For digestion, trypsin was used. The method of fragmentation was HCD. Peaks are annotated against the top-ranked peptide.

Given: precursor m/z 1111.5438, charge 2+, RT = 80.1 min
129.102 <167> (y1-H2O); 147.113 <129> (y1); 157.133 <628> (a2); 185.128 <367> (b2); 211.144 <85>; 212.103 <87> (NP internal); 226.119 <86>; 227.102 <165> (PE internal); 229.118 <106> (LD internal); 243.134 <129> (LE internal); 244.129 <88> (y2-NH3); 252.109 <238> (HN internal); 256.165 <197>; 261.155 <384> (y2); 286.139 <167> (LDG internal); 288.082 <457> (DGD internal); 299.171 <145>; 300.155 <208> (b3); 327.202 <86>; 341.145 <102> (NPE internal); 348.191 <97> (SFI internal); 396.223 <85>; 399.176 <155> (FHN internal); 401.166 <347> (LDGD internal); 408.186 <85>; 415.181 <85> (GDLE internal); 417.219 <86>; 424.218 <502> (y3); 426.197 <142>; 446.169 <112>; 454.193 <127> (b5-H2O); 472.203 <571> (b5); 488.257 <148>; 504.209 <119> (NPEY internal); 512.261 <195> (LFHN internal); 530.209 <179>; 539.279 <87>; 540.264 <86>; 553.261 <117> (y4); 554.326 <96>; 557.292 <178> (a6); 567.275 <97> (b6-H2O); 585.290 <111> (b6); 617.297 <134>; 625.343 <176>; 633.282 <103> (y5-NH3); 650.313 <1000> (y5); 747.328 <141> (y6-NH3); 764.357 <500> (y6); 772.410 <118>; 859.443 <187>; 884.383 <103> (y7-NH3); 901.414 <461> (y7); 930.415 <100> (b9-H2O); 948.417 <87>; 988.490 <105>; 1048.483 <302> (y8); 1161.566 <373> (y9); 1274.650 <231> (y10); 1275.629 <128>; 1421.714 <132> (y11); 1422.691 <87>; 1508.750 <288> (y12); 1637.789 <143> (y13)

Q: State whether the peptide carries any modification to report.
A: No modification to report.

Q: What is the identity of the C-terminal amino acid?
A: Lysine, K.

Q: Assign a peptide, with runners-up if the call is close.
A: ALDGDLESFILFHNPEYNK
Estimated confidence: almost certain, 99%

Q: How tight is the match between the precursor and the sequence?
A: The m/z calculates to 1111.5419, so the error is +1.8 ppm.

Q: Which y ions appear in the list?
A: y1, y2, y3, y4, y5, y6, y7, y8, y9, y10, y11, y12 and y13.

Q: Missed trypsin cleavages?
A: No site was missed.